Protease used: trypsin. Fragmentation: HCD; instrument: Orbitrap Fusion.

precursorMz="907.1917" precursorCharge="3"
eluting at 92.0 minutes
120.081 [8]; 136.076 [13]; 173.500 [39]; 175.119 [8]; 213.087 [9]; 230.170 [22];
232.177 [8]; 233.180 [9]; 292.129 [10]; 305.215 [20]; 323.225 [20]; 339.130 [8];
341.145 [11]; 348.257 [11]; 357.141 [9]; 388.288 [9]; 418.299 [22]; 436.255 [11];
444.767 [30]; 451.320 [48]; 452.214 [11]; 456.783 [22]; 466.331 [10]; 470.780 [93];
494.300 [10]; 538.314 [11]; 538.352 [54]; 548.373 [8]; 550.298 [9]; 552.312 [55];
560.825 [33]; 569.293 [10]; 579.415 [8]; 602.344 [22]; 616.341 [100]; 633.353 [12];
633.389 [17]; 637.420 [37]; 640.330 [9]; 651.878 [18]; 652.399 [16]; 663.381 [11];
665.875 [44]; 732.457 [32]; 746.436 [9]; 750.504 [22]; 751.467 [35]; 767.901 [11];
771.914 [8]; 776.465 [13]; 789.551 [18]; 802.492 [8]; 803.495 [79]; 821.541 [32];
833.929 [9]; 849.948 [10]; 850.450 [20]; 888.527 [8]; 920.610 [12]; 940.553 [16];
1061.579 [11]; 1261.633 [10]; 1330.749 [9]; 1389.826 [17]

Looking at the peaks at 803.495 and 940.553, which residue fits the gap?
Here the gap is 137.058, a match for histidine (H) with its residue mass of 137.059.

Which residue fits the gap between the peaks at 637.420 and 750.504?
The step is 113.084; leucine or isoleucine (L/I) has residue mass 113.084 and matches it.

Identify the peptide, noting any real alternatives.
(+304.21)-LNTVAHYQVPDGSLVALVSK(+304.21) [confident, 99%]

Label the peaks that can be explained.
[(136.076, "Imm-Y"), (213.087, "internal PD"), (292.129, "internal YQ"), (305.215, "whole tag"), (357.141, "internal PDGS"), (418.299, "b1+"), (451.320, "y1+"), (470.780, "b6++"), (538.352, "y2+"), (552.312, "b7++"), (569.293, "internal PDGSLV"), (616.341, "b8++"), (633.389, "b3+"), (637.420, "y3+"), (665.875, "b9++"), (732.457, "b4+"), (750.504, "y4+"), (771.914, "b11++"), (803.495, "b5+"), (821.541, "y5+"), (920.610, "y6+"), (940.553, "b6+"), (1330.749, "b9+"), (1389.826, "y11+")]